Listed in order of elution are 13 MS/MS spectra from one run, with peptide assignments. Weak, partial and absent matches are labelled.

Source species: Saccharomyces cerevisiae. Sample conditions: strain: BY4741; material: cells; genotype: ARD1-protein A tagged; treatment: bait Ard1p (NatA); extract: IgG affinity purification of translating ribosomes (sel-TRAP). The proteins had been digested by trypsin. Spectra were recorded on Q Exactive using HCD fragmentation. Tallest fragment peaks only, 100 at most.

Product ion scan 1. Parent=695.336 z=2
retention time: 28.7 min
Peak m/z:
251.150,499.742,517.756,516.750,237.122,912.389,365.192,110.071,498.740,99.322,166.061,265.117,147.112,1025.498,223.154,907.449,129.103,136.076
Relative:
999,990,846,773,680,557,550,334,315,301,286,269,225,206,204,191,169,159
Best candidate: LHNLPENYMMK
Probability: 85%
Also possible: none of these - 15%
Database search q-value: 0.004; Protein match: N-terminal acetyltransferase A complex catalytic subunit ARD1 (ARD1, P07347); Location: 21-31; Neutral mass: 1388.657 Da; Cleavage: one end was not made by the enzyme
Interpreted peaks:
251.150  b2
912.389  y7
365.192  b3
110.071  H immonium
147.112  y1
223.154  a2
129.103  y1-H2O
136.076  Y immonium

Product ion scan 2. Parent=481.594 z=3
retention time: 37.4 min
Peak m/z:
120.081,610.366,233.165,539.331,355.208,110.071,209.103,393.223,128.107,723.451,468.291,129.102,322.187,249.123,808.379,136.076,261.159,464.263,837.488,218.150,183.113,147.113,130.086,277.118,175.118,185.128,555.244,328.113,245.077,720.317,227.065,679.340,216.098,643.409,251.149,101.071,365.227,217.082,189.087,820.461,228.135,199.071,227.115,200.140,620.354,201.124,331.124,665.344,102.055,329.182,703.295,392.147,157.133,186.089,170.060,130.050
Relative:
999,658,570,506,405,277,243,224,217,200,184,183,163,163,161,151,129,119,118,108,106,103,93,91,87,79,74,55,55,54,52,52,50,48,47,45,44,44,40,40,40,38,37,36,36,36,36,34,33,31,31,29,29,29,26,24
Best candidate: LFEDTNLAAIHAK
Probability: 99%
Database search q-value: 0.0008; Protein match: Histone H3 (HHT1, P61830); Location: 104-116; Neutral mass: 1441.760 Da; Cleavage: one end was not made by the enzyme
Interpreted peaks:
120.081  F immonium
610.366  y6
233.165  a2
539.331  y5
355.208  y3
110.071  H immonium
209.103  HA internal
393.223  AAIH internal
723.451  y7
468.291  y4
129.102  y1-H2O
322.187  AIH internal
249.123  FE-CO internal
261.159  b2
837.488  y8
218.150  y2
147.113  y1
130.086  y1-NH3
277.118  FE internal
185.128  LA internal
245.077  ED internal
720.317  b6
227.065  ED-H2O internal
216.098  TN internal
251.149  IH internal
217.082  DT internal
189.087  DT-CO internal
820.461  y8-NH3
228.135  NL internal
199.071  DT-H2O internal
200.140  y2-H2O
201.124  y2-NH3
331.124  DTN internal
665.344  y12 2+
102.055  E immonium
329.182  TNL internal
703.295  b6-NH3
392.147  FED internal
157.133  LA-CO internal

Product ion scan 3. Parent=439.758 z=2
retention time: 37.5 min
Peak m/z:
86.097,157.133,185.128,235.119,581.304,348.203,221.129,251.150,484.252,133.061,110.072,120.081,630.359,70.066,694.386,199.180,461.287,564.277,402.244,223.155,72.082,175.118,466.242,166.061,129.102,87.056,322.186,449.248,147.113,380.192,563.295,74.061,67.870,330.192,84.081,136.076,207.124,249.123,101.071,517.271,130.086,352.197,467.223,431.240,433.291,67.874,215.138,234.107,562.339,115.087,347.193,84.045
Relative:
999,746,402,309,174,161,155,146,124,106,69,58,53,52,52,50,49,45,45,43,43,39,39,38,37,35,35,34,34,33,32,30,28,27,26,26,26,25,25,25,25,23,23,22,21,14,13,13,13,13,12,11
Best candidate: ALLPHLTN
Probability: 99%
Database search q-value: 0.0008; Protein match: Elongation factor 3A (YEF3, P16521); Location: 128-135; Neutral mass: 877.501 Da; Cleavage: one end was not made by the enzyme
Interpreted peaks:
86.097  L/I immonium
157.133  a2
185.128  b2
235.119  PH internal
581.304  y5
348.203  LPH internal
251.150  HL internal
484.252  y4
133.061  y1
110.072  H immonium
70.066  P immonium
694.386  y6
461.287  LLPH internal
564.277  y5-NH3
223.155  HL-CO internal
466.242  y4-H2O
87.056  N immonium
449.248  PHLT internal
563.295  y5-H2O
74.061  T immonium
207.124  PH-CO internal
352.197  HLT internal
467.223  y4-NH3
431.240  prec-NH3 2+
215.138  LT internal
234.107  y2
347.193  y3

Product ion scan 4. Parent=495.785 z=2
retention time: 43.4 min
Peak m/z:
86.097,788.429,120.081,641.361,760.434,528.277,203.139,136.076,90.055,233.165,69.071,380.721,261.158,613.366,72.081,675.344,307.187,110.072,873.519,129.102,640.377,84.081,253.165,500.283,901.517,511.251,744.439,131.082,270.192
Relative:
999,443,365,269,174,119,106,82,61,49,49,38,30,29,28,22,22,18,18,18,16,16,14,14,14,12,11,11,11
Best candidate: LREEIFIA
Probability: 98%
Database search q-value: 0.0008; Protein match: Large ribosomal subunit protein uL2B (RPL2B, P0CX46); Location: 71-78; Neutral mass: 989.555 Da; Cleavage: one end was not made by the enzyme
Interpreted peaks:
86.097  L/I immonium
788.429  b6
120.081  F immonium
641.361  b5
760.434  a6
528.277  b4
203.139  y2
90.055  y1
233.165  IF-CO internal
261.158  IF internal
613.366  a5
873.519  a7
253.165  b2-NH3
500.283  a4
901.517  b7
511.251  b4-NH3
270.192  b2

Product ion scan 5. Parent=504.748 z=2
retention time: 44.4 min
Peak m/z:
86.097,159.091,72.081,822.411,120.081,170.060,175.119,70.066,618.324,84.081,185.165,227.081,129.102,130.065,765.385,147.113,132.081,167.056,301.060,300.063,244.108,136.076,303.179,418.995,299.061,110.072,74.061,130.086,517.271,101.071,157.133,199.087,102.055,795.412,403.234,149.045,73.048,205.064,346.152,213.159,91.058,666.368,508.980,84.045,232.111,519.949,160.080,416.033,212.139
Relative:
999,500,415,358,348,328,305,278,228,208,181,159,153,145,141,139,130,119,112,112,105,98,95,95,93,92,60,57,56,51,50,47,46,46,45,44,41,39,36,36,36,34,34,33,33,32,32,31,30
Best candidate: WGFTNLDR
Probability: 99%
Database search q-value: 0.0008; Protein match: Large ribosomal subunit protein uL16 (RPL10, P41805); Location: 171-178; Neutral mass: 1007.481 Da
Interpreted peaks:
86.097  L/I immonium
159.091  W immonium
822.411  y7
120.081  F immonium
175.119  y1
618.324  y5
765.385  y6
244.108  b2
74.061  T immonium
517.271  y4
403.234  y3

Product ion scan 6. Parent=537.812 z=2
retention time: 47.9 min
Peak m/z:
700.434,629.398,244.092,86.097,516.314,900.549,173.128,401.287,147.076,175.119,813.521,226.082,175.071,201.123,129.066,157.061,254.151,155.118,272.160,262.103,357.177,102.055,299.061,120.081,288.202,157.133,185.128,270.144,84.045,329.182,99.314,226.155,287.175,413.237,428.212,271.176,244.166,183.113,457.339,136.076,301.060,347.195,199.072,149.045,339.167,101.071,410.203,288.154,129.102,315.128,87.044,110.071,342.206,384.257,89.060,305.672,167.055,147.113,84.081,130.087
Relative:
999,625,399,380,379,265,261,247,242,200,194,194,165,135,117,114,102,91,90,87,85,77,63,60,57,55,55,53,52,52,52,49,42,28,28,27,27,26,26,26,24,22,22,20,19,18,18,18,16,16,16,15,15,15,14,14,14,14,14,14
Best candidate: SSSLAIDLIR
Probability: 99%
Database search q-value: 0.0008; Protein match: Eukaryotic translation initiation factor 3 subunit J (HCR1, Q05775); Location: 173-182; Neutral mass: 1073.609 Da; Cleavage: one end was not made by the enzyme
Interpreted peaks:
700.434  y6
629.398  y5
244.092  b3-H2O
86.097  L/I immonium
516.314  y4
900.549  y8
173.128  SL-CO internal
401.287  y3
147.076  a2
175.119  y1
813.521  y7
175.071  b2
201.123  SL internal
157.061  b2-H2O
254.151  SLA-H2O internal
272.160  SLA internal
262.103  b3
357.177  b4-H2O
288.202  y2
157.133  LA-CO internal
185.128  LA internal
270.144  SSL-H2O internal
413.237  LAID internal
428.212  b5-H2O
271.176  y2-NH3
183.113  SL-H2O internal
288.154  SSL internal
342.206  y6-NH3 2+
384.257  y3-NH3

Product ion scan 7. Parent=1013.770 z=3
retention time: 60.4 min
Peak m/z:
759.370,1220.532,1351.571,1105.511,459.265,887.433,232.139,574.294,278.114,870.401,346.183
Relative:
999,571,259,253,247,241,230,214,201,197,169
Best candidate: GYGFVSFTSQDDAQNAMDSMQGQDLNGR
Probability: 90%
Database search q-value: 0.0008; Protein match: Nuclear and cytoplasmic polyadenylated RNA-binding protein PUB1 (PUB1, P32588); Location: 204-231; Neutral mass: 3038.288 Da
Interpreted peaks:
759.370  y7
1220.532  y11
1351.571  y12
1105.511  y10
459.265  y4
887.433  y8
232.139  y2
574.294  y5
278.114  b3
870.401  y8-NH3
346.183  y3

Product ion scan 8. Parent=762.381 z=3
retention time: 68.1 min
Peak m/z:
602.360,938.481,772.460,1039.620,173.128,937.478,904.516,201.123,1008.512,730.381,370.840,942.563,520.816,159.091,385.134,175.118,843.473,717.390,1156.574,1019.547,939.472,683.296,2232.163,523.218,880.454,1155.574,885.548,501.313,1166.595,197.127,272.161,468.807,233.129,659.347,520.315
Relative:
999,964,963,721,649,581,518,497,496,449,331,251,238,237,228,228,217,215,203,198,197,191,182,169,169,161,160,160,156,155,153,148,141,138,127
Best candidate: SLAWSADGQTLFAGYTDNVIR
Probability: 90%
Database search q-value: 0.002; Protein match: Small ribosomal subunit protein RACK1 (ASC1, P38011); Location: 291-311; Neutral mass: 2284.121 Da; Cleavage: one end was not made by the enzyme
Interpreted peaks:
173.128  a2
937.478  y8
201.123  b2
1008.512  y9
159.091  W immonium
175.118  y1
717.390  y6
1156.574  y10 isotope
880.454  y7
1155.574  y10
501.313  y4
272.161  b3

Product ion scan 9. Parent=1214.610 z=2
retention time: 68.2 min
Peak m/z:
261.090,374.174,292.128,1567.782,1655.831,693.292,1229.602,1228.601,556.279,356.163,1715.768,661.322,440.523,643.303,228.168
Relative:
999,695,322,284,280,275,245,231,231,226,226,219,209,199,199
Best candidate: EMIISSLSPLEPHSQNEILQY
Probability: 90%
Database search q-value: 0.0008; Protein match: N-terminal acetyltransferase A complex subunit NAT1 (NAT1, P12945); Location: 832-852; Neutral mass: 2427.205 Da; Cleavage: one end was not made by the enzyme
Interpreted peaks:
261.090  b2
374.174  b3
292.128  y2-H2O
1567.782  y13
693.292  PHSQNE internal
1229.602  y10 isotope
1228.601  y10
556.279  b5-H2O
356.163  b3-H2O
661.322  b6
643.303  b6-H2O

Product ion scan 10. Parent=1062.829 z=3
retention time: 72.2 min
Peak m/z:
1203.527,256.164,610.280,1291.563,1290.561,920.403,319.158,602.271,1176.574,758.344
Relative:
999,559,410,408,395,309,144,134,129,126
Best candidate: ALALGSSTVMMGGM[+15.9949]LAGTTESPGEYFYQDGK with an M+1 precursor
Probability: 30%
Also possible: ALALGSSTVM[+15.9949]MGGMLAGTTESPGEYFYQDGK with an M+1 precursor - 15%; ALALGSSTVMM[+15.9949]GGMLAGTTESPGEYFYQDGK with an M+1 precursor - 15%; none of these - 40%
Neutral mass: 3185.465 Da (M+1 peak)
Interpreted peaks (first sequence):
1203.527  y10
256.164  b3
610.280  y5
1291.563  y11 isotope
1290.561  y11
920.403  y7
319.158  y3
602.271  y10 2+
1176.574  b13

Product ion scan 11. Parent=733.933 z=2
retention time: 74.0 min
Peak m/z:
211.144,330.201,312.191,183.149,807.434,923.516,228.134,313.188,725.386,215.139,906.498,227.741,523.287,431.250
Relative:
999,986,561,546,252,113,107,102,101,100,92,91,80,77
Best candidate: QAINLGQVVLTPLT
Probability: 90%
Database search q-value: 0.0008; Neutral mass: 1465.851 Da; Cleavage: one end was not made by the enzyme
Interpreted peaks:
211.144  PL internal
330.201  y3
312.191  y3-H2O
183.149  PL-CO internal
807.434  b8-NH3
923.516  b9
228.134  IN internal
313.188  b3
725.386  b7
215.139  y2-H2O
906.498  b9-NH3
523.287  b5-NH3
431.250  y4

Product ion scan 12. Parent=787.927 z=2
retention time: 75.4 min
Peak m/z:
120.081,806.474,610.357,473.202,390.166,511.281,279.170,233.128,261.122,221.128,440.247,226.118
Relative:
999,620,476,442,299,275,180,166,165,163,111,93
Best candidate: VPQTLAPVPYETFI
Probability: 60%
Also possible: none of these - 40%
Neutral mass: 1573.839 Da
Interpreted peaks:
120.081  F immonium
806.474  b8
610.357  b6
390.166  PYE internal
279.170  y2
233.128  PY-CO internal
261.122  PY internal
440.247  PQTL internal
226.118  PQ internal

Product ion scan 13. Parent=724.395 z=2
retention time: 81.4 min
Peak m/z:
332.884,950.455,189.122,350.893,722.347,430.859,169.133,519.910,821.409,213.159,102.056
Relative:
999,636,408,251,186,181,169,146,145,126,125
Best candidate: NPLFSYVEPVLVA
Probability: 90%
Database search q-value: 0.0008; Neutral mass: 1446.775 Da; Cleavage: one end was not made by the enzyme
Interpreted peaks:
950.455  b8
189.122  y2
722.347  b6
821.409  b7
213.159  VL internal
102.056  E immonium